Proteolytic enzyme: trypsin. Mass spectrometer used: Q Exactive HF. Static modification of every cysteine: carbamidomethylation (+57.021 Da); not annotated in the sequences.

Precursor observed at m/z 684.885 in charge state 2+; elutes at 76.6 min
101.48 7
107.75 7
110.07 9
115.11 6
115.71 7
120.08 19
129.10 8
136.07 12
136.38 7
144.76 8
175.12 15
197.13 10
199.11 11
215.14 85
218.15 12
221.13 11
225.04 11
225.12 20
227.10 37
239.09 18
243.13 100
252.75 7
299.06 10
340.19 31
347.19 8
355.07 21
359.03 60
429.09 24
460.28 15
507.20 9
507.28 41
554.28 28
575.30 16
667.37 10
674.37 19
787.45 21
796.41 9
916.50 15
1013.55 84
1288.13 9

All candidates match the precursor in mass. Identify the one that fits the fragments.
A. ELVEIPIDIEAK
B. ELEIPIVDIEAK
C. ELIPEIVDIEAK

C

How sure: very strong
Annotation: [(129.10, "y(1)-H2O+"), (199.11, "int. PE-CO"), (215.14, "a(2)+"), (218.15, "y(2)+"), (225.12, "b(2)-H2O+"), (227.10, "int. PE"), (243.13, "b(2)+"), (340.19, "int. IPE"), (347.19, "y(3)+"), (460.28, "y(4)+"), (507.28, "y(9)++"), (554.28, "int. PEIVD"), (575.30, "y(5)+"), (667.37, "int. PEIVDI"), (674.37, "y(6)+"), (787.45, "y(7)+"), (916.50, "y(8)+"), (1013.55, "y(9)+")]